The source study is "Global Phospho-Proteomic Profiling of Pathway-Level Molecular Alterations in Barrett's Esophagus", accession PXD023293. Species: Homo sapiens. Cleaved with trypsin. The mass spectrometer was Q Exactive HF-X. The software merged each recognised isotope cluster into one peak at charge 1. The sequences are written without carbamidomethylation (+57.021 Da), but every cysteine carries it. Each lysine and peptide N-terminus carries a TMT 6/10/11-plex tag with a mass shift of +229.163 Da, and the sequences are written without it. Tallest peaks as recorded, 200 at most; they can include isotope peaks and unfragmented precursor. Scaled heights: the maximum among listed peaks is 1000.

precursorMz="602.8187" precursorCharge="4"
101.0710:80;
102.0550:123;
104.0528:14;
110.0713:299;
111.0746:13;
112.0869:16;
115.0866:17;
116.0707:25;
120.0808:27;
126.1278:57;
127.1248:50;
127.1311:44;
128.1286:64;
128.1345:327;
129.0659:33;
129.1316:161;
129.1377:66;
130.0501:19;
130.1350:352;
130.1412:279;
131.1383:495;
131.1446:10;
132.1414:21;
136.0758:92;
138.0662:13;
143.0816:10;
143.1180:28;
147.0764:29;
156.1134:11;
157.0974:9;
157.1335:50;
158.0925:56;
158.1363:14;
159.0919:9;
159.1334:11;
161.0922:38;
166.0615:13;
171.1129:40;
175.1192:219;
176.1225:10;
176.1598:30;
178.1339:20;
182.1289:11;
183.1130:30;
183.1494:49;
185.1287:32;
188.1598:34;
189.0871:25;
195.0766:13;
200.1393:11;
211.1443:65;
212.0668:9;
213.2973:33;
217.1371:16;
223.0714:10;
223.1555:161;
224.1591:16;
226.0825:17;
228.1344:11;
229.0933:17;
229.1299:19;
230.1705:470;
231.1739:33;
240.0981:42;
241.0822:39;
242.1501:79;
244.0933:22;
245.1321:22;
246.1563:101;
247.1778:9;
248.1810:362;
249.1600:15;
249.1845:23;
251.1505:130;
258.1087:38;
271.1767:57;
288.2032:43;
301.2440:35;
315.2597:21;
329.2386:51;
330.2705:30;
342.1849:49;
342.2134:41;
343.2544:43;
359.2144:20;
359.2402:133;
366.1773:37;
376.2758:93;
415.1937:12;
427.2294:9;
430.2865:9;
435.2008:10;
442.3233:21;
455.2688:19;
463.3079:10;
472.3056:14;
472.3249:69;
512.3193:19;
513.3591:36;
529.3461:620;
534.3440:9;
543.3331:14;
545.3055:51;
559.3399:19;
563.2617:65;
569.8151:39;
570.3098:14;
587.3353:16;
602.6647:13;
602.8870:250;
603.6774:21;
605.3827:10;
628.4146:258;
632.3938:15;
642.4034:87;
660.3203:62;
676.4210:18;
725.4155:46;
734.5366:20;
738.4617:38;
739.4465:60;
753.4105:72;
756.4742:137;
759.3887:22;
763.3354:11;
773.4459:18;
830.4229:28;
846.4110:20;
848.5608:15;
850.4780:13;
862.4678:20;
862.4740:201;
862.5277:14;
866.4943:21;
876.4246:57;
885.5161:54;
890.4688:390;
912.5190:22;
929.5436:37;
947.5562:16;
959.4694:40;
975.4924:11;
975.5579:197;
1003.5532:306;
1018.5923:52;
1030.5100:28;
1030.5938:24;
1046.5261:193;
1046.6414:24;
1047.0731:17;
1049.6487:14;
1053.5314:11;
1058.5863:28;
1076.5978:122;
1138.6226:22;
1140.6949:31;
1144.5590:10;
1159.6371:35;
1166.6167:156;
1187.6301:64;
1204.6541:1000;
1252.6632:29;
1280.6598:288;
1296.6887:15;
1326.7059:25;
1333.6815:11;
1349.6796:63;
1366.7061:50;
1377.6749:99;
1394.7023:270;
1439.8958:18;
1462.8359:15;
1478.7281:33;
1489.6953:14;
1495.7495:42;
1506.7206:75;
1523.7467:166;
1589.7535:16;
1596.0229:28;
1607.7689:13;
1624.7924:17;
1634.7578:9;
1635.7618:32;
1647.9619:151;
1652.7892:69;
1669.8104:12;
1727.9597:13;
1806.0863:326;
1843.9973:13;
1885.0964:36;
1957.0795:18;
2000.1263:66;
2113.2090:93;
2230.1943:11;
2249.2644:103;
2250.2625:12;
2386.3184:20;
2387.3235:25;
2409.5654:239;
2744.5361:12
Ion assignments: 175.1192 (y1+ +R) | 288.2032 (y2+ +I) | 359.2402 (y3+ +A) | 472.3249 (y4+ +L) | 529.3461 (y5+ +G) | 628.4146 (y6+ +V) | 756.4742 (y7+ +Q) | 885.5161 (y8+ +E) | 753.4105 (b5+) | 890.4688 (b6+ +H) | 1003.5532 (b7+ +L) | 1166.6167 (b8+ +Y) | 1280.6598 (b9+ +N) | 1394.7023 (b10+ +N) | 1523.7467 (b11+ +E) | 1652.7892 (b12+ +E) | 158.0925 (y1-NH3+) | 271.1767 (y2-NH3+) | 342.2134 (y3-NH3+) | 512.3193 (y5-NH3+) | 739.4465 (y7-NH3+) | 1377.6749 (b10-NH3+) | 1506.7206 (b11-NH3+) | 1635.7618 (b12-NH3+) | 725.4155 (a5+) | 862.4740 (a6+) | 975.5579 (a7+) | 1138.6226 (a8+) | 1252.6632 (a9+) | 1366.7061 (a10+) | 1495.7495 (a11+) | 1624.7924 (a12+) | 242.1501 (int. GLA) | 101.0710 (imm(Q)) | 102.0550 (imm(E)) | 110.0713 (imm(H)) | 112.0869 (imm(R-NH3)) | 136.0758 (imm(Y)) | 230.1705 (whole tag) | 126.1278 (tag reporter) | 127.1248 (tag reporter) | 127.1311 (tag reporter) | 128.1286 (tag reporter) | 128.1345 (tag reporter) | 129.1316 (tag reporter) | 129.1377 (tag reporter) | 130.1350 (tag reporter) | 130.1412 (tag reporter) | 131.1383 (tag reporter) | 131.1446 (tag reporter) | 111.0746 (imm(H) iso1) | 132.1414 (tag reporter iso1) | 176.1225 (y1+ iso1) | 231.1739 (whole tag iso1)
Rank 1: HIDSAHLYNNEEQVGLAIR (confident)
Molecular formula: C102[13C]4H167N30[15N]O33
Error: +0.4 ppm
Intensity explained: 53%
Bond coverage: 14 of 18
Observed mass: 2407.246 Da
Residues the ladder does not order: H1-A5